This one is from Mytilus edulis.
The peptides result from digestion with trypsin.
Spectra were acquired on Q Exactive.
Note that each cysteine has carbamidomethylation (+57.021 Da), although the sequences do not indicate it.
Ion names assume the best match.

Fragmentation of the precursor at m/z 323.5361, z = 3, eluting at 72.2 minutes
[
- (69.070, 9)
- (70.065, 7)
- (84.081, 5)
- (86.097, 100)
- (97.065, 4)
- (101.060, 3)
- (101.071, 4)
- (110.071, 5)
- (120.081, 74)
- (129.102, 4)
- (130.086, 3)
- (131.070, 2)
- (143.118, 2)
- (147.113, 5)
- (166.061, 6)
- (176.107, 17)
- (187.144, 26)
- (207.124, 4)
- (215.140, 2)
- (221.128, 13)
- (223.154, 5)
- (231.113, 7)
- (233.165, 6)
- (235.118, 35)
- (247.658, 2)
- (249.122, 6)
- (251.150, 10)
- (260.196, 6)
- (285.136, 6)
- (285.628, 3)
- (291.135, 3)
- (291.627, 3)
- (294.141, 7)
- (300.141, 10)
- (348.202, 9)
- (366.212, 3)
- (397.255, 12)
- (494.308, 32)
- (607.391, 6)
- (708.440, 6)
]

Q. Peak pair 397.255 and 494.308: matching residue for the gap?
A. gap=97.053; residue=proline (P); residue mass=97.053

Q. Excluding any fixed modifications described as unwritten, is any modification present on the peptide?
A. No modification to report.

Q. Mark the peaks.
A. 147.113 = y1 +K | 260.196 = y2 +L | 397.255 = y3 +H | 494.308 = y4 +P | 247.658 = y4^2 | 607.391 = y5 +L | 708.440 = y6 +T | 129.102 = y1-H2O | 130.086 = y1-NH3 | 233.165 = a2 | 187.144 = internal-TL-CO | 207.124 = internal-PH-CO | 215.140 = internal-TL | 221.128 = internal-FT-CO | 223.154 = internal-HL-CO | 231.113 = internal-FT-H2O | 235.118 = internal-PH | 249.122 = internal-FT | 251.150 = internal-HL | 348.202 = internal-LPH | 70.065 = Imm-P | 84.081 = Imm-K-NH3 | 86.097 = Imm-L/I | 110.071 = Imm-H | 120.081 = Imm-F

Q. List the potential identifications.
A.
  IFTLPHLK, probability 0.99

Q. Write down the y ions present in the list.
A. y1, y2, y3, y4, y5 and y6.

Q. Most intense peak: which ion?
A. That peak, m/z 86.097, is Imm-L/I: the immonium ion of leucine or isoleucine.

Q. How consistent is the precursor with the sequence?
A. m/z (calc) = 323.5358; error = +1.0 ppm.